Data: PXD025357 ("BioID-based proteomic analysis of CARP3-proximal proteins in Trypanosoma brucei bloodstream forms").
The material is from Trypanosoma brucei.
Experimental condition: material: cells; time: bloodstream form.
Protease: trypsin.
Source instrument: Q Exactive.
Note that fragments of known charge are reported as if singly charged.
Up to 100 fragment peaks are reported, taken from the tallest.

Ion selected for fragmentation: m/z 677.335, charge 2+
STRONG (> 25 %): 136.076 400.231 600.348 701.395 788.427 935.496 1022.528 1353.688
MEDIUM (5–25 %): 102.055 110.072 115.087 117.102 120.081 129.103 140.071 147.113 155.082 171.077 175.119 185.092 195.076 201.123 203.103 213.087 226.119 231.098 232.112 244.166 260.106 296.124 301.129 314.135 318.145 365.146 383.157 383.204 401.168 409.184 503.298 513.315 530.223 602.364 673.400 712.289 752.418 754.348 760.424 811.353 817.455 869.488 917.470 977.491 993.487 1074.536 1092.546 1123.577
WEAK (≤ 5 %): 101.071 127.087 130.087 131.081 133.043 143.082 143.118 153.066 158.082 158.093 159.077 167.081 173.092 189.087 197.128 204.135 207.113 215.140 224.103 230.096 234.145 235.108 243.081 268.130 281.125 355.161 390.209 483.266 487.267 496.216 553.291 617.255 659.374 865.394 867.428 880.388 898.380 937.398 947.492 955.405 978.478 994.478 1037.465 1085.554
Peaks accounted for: 101.07 is immonium Q | 102.06 is a1 | 120.08 is immonium F | 158.09 is y1-NH3 | 171.08 is int. TS-H2O | 175.12 is y1 | 189.09 is int. TS | 201.12 is int. SL | 203.10 is a2 | 207.11 is int. SF-CO | 213.09 is b2-H2O | 226.12 is int. PQ | 231.10 is b2 | 235.11 is int. SF | 314.14 is b3-H2O | 383.20 is y3-NH3 | 400.23 is y3 | 401.17 is b4-H2O | 513.32 is y4 | 553.29 is y10-H2O^2 | 600.35 is y5 | 701.40 is y6 | 788.43 is y7 | 935.50 is y8 | 1022.53 is y9 | 1123.58 is y10
Suggested sequence: ETTSFSTSLPQR
Probability: 0.99
Mods: none; Explained intensity: 48%; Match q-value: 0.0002; Source protein: Flagellar attachment zone protein 1 conserved domain-containing protein (1F7.250, Q586D0); Location: 2643-2654; Taxon: Trypanosoma brucei; Measured neutral mass: 1352.655 Da